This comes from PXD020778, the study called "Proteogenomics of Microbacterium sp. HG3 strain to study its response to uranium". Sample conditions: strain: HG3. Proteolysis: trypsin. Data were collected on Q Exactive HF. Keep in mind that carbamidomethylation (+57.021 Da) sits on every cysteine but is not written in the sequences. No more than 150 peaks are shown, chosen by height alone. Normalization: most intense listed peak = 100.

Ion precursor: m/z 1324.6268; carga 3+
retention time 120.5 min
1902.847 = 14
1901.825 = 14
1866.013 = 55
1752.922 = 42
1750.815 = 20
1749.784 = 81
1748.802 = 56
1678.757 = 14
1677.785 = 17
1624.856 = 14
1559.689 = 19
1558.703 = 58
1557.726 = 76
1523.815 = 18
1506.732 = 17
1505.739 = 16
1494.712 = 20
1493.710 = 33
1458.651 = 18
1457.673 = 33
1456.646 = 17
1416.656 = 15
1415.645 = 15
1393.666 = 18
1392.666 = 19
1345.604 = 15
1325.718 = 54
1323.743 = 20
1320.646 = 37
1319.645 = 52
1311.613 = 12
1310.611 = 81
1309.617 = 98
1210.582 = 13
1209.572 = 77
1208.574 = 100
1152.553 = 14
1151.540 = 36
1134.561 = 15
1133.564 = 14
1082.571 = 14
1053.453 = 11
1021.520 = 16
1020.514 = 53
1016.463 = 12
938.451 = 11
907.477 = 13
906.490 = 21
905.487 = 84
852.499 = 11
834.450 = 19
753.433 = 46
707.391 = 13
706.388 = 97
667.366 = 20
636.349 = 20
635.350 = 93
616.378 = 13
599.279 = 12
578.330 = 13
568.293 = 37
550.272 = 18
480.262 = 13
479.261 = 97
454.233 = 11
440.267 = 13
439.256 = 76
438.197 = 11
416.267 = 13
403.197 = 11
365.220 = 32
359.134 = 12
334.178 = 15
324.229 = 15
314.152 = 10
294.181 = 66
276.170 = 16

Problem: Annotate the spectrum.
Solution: 294.18 y2 +FK, 365.22 y3 +A, 479.26 y4 +N, 578.33 y5 +V, 635.35 y6 +G, 706.39 y7 +A, 834.45 y8 +Q, 905.49 y9 +A, 1020.51 y10 +D, 1151.54 y11 +M, 1208.57 y12 +G, 1309.62 y13 +T, 1456.65 y14 +M[+15.9949], 1557.73 y15 +T, 334.18 b3 +GYI, 907.48 b8, 454.23 b8++, 1133.56 b10 +PE, 1319.65 b11 +W, 1505.74 b12 +W, 1677.79 b14 +GD, 1748.80 b15 +A, 276.17 y2-H2O, 1392.67 y14-CH4SO, 1493.71 y15-CH4SO, 403.20 b4-H2O, 550.27 b5-H2O, 324.23 internal PLL, 359.13 internal WGD, 438.20 internal PNPE, 439.26 internal PLLD, 667.37 internal PLLDEV, 480.26 y4 iso1, 636.35 y6 iso1, 707.39 y7 iso1, 906.49 y9 iso1, 1021.52 y10 iso1, 1134.56 b10 iso1, 1152.55 y11 iso1, 1209.57 y12 iso1, 1210.58 y12 iso2, 1310.61 y13 iso1, 1311.61 y13 iso2, 1320.65 b11 iso1, 1393.67 y14-CH4SO iso1, 1494.71 y15-CH4SO iso1, 1506.73 b12 iso1

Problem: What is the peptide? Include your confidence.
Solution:
* GYISFKPNPEWWGDAPLLDEVTM[+15.9949]TGMDAQAGVNAFK - 99%

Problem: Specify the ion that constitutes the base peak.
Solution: You are looking at y12 at m/z 1208.574, which corresponds to the last 12 residues (GMDAQAGVNAFK), charge 1+.

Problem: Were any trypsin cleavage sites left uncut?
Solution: Missed sites: 0.